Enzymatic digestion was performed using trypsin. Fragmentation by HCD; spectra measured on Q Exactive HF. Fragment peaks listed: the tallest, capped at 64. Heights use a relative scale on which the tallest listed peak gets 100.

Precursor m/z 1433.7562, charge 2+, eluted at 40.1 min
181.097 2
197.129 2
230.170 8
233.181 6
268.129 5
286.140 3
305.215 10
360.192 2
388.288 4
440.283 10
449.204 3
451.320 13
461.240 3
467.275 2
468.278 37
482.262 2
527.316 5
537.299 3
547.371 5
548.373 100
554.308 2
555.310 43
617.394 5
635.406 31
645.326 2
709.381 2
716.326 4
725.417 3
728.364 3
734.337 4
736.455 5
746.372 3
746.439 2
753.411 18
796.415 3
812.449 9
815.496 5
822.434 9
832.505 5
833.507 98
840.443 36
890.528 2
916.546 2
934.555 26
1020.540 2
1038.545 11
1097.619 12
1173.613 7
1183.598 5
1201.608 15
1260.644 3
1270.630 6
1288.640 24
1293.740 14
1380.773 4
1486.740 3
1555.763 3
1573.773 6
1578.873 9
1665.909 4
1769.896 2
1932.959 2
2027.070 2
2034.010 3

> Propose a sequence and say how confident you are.
[TMTpro]-YSPTSPTYSPTSPVYTPTSPK[TMTpro] (confidence 0.99)

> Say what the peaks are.
451.320 y1; 548.373 y2; 635.406 y3; 736.455 y4; 833.507 y5; 934.555 y6; 1097.619 y7; 1293.740 y9; 1380.773 y10; 1578.873 y12; 1665.909 y13; 2027.070 y16; 468.278 b1; 555.310 b2; 753.411 b4; 840.443 b5; 1038.545 b7; 1201.608 b8; 1288.640 b9; 1486.740 b11; 1573.773 b12; 1769.896 b14; 1932.959 b15; 2034.010 b16; 617.394 y3-H2O; 815.496 y5-H2O; 916.546 y6-H2O; 537.299 b2-H2O; 822.434 b5-H2O; 1020.540 b7-H2O; 1183.598 b8-H2O; 1270.630 b9-H2O; 1555.763 b12-H2O; 440.283 a1; 527.316 a2; 725.417 a4; 812.449 a5; 1173.613 a8; 1260.644 a9; 197.129 internal PV; 268.129 internal SPT-H2O; 286.140 internal SPT; 360.192 internal PVY; 449.204 internal SPTY; 461.240 internal PVYT; 482.262 internal PTSPV; 645.326 internal PTSPVY; 305.215 tag ion

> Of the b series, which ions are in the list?
b1, b2, b4, b5, b7, b8, b9, b11, b12, b14, b15 and b16.

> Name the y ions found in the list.
y1, y2, y3, y4, y5, y6, y7, y9, y10, y12, y13 and y16.

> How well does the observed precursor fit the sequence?
The theoretical m/z is 1433.7539, which gives an error of +1.6 ppm.